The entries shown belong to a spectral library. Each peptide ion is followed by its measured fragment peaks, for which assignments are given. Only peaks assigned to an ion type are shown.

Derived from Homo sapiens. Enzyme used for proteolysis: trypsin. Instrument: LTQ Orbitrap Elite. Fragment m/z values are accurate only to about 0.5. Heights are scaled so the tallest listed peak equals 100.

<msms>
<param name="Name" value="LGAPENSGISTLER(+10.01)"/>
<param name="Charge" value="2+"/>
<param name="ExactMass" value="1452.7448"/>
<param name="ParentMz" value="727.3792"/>
<mz_values>528.31 606.95 615.36 642.80 718.31 785.50 786.51 839.41 872.49 908.57 986.53 1212.63</mz_values>
<intensity_values>4 100 12 21 20 8 3 4 9 8 5 3</intensity_values>
<assignment>"y4" "y11^2" "y5" "y12^2" "prec-H2O^2" "y7" "y7+i" "b9" "y8" "b10-H2O" "y9" "y11"</assignment>
</msms>
Estimated confidence: almost certain, 99%

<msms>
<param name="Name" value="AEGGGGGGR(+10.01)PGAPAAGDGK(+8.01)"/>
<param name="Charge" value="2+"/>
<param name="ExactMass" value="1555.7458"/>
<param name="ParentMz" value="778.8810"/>
<mz_values>455.24 623.43 679.11 709.27 848.58 934.53 1071.79 1074.52 1173.61 1174.62 1345.70</mz_values>
<intensity_values>12 40 100 15 19 29 14 10 13 10 27</intensity_values>
<assignment>"y5" "y7" "y17^2" "b9" "y10" "b12" "y12" "a14" "b15" "b15+i" "b17"</assignment>
</msms>
Estimated confidence: almost certain, 99%

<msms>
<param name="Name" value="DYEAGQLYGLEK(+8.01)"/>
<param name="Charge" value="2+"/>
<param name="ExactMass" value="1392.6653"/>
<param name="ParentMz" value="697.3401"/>
<mz_values>279.00 408.10 454.27 479.09 558.27 617.34 664.38 688.17 730.47 777.44 778.55 841.50 858.39 915.49 916.43 923.45 940.42 986.58 987.73 1110.52 1115.62</mz_values>
<intensity_values>19 37 52 23 19 51 45 100 40 31 18 13 27 93 22 16 29 67 17 13 28</intensity_values>
<assignment>"b2" "b3" "y4" "b4" "y10^2" "y5" "b6" "prec-H2O^2" "y6" "b7" "b7+i" "y7-NH3" "y7" "y8" "y8+i" "b8-NH3" "b8" "y9" "y9+i" "b10" "y10"</assignment>
</msms>
Estimated confidence: almost certain, 99%

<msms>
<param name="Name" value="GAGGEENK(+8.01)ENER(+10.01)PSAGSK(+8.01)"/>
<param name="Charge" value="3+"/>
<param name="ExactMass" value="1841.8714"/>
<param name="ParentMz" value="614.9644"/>
<mz_values>354.23 372.36 482.22 483.16 534.40 553.32 572.57 720.52 727.54 736.46 801.36 829.34 835.82 845.35 849.04 857.91</mz_values>
<intensity_values>4 3 4 6 14 14 100 7 14 22 31 17 14 18 10 48</intensity_values>
<assignment>"b5-H2O" "b5" "y9^2" "b6-H2O" "y14^3" "b11-H2O^2 or y15^3" "y16^3" "y7" "y13-H2O^2" "y13^2" "b16^2 or y14^2" "y15^2" "b17-H2O^2" "b17^2" "y16-H2O^2" "y16^2"</assignment>
</msms>
Estimated confidence: almost certain, 99%